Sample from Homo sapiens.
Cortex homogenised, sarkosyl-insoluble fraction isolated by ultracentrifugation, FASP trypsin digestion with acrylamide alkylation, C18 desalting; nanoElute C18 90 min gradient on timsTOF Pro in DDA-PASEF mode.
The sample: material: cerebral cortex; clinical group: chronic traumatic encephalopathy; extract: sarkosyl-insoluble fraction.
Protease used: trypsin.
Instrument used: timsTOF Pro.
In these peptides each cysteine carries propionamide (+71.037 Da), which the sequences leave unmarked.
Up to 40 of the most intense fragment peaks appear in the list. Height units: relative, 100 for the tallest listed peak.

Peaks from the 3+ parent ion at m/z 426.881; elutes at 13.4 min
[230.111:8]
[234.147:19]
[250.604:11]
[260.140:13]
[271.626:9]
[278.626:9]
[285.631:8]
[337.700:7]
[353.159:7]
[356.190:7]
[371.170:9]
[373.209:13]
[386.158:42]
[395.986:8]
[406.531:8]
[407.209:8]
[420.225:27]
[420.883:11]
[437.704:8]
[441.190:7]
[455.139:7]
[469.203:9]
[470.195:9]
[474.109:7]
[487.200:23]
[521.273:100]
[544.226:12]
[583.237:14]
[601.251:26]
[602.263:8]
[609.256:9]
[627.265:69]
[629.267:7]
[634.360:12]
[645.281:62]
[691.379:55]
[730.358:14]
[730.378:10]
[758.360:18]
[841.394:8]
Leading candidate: [Glu->pyro-Glu]-EHHTTGLTWSK [likely]
Assignments: 234.147 -> y2 | 420.225 -> y3 | 521.273 -> y4 | 634.360 -> y5 | 691.379 -> y6 | 386.158 -> b3 | 645.281 -> b6 | 758.360 -> b7 | 627.265 -> b6-H2O | 841.394 -> b8-H2O | 373.209 -> int. TTGL